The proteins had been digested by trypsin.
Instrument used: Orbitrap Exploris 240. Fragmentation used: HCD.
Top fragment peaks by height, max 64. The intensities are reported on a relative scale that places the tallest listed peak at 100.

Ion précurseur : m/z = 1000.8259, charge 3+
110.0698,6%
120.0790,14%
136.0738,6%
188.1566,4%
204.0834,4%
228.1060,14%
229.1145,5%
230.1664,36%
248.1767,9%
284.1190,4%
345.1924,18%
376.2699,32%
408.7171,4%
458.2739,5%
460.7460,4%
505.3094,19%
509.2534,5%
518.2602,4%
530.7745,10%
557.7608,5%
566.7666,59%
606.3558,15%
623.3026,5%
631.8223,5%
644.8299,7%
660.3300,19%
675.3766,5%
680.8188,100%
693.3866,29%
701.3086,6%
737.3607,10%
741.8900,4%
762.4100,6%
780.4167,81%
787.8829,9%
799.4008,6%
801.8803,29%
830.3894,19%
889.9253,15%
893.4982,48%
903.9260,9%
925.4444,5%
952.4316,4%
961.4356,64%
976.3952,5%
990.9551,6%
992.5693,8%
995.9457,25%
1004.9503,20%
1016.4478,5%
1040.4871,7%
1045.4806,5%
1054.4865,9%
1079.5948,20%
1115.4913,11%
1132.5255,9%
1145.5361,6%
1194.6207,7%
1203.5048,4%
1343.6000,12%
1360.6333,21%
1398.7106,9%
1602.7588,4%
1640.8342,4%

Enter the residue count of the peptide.
Number of residues: 23.

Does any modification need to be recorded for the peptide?
Yes. What should be reported: a TMT 6/10/11-plex tag on the N-terminus and a TMT 6/10/11-plex tag on K23.

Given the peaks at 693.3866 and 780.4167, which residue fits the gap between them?
Observed difference: 87.0301. Matching residue: serine (S). Residue mass: 87.0320.

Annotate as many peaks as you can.
376.2699	y(1)
505.3094	y(2)
606.3558	y(3)
693.3866	y(4)
780.4167	y(5)
893.4982	y(6)
992.5693	y(7)
1079.5948	y(8)
1194.6207	y(9)
1398.7106	y(11)
1640.8342	y(13)
345.1924	b(1)
458.2739	b(2)
660.3300	b(4)
408.7171	b(5)++
509.2534	b(7)++
1132.5255	b(8)
566.7666	b(8)++
623.3026	b(9)++
1360.6333	b(10)
680.8188	b(10)++
737.3607	b(11)++
1602.7588	b(12)
801.8803	b(12)++
830.3894	b(13)++
903.9260	b(14)++
961.4356	b(15)++
1004.9503	b(16)++
1054.4865	b(17)++
675.3766	y(4)-H2O
762.4100	y(5)-H2O
799.4008	b(5)-NH3
1115.4913	b(8)-NH3
557.7608	b(8)-H2O++
1343.6000	b(10)-NH3
952.4316	b(15)-H2O++
995.9457	b(16)-H2O++
1045.4806	b(17)-H2O++
1145.5361	b(19)-H2O++
229.1145	internal DI
120.0790	immonium F
230.1664	cleaved tag

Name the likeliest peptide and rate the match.
[+229.1629]-DLSDRSNDIDLEGFDSVISSTEK[+229.1629]
How sure: 0.99
Not ruled out: none

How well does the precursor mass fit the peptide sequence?
theoretical_mz=1000.8398; error=-13.9 ppm.

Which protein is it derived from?
SH3 domain-containing kinase-binding protein 1 (Sh3kbp1, Q8R550), residues 497 to 519.

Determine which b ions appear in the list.
b1, b2, b4, b5, b7, b8, b9, b10, b11, b12, b13, b14, b15, b16 and b17.